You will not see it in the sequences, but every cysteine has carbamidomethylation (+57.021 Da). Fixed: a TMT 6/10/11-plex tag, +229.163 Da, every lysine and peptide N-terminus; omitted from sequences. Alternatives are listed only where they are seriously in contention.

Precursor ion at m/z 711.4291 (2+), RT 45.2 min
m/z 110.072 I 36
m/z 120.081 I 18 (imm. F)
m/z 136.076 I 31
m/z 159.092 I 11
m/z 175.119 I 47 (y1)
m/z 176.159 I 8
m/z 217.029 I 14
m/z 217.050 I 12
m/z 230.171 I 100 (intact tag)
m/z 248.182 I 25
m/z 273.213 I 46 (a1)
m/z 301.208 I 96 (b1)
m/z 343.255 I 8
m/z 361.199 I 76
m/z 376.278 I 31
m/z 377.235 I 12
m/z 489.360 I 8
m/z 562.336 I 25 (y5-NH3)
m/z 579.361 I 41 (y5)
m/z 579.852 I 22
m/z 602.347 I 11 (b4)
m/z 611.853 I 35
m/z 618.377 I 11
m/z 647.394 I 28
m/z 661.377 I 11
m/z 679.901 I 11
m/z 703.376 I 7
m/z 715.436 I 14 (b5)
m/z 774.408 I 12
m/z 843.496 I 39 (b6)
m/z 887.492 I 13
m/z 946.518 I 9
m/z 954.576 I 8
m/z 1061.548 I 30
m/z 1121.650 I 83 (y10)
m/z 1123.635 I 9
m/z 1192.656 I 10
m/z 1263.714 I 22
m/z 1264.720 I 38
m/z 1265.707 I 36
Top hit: APGFLQPPPLR
P(correct): 99%
Lower-ranked matches: none in contention
Modifications: only the fixed ones
Theoretical neutral mass: 1420.8394 Da
Precursor error: +3.0 ppm
Share of listed intensity explained: 47%
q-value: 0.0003
Protein match: Polyadenylate-binding protein-interacting protein 1 (Paip1, A0A0G2JVP5)
Location: 51-61
Neutral mass: 1420.844 Da
Order not fixed by the main ion series: P2-F4, P7-L10

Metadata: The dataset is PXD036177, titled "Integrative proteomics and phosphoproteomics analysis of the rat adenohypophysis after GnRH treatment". The sample was sourced from Rattus norvegicus. Proteolysis: trypsin. The measurements used Q Exactive HF as the mass spectrometer and HCD for fragmentation.